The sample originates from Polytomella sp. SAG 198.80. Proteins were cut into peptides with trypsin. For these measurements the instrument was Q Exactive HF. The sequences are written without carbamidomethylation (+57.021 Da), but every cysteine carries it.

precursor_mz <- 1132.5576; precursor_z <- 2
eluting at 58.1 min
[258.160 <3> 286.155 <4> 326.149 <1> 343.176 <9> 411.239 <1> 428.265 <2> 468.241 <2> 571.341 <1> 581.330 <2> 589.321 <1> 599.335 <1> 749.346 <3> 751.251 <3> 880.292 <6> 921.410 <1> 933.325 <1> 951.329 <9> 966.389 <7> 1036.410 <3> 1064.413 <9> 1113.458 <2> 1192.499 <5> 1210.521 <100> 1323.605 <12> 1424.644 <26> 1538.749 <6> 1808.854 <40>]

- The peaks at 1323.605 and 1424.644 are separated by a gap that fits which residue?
  Here the gap is 101.039, a match for threonine (T) with its residue mass of 101.048.

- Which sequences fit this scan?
    WVGLPSSITLPFGCCEEALK (99%)

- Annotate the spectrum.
  258.160 is a2, 286.155 is b2, 343.176 is b3, 589.321 is y5, 599.335 is PSSITL internal, 749.346 is y6, 751.251 is PFGCCE internal, 966.389 is y8, 1113.458 is y9, 1192.499 is y10-18, 1210.521 is y10, 1323.605 is y11, 1424.644 is y12, 1808.854 is y16

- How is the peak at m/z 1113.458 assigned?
  m/z: 1113.458 | Ion: y9 | Description: the last 9 residues (FGCCEEALK), charge 1+

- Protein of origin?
  Alpha-glucan water dikinase phosphohistidine-like domain-containing protein (PPAR00522_LOCUS11336, A0A7S0UXT4, Polytomella parva), residues 332 to 351.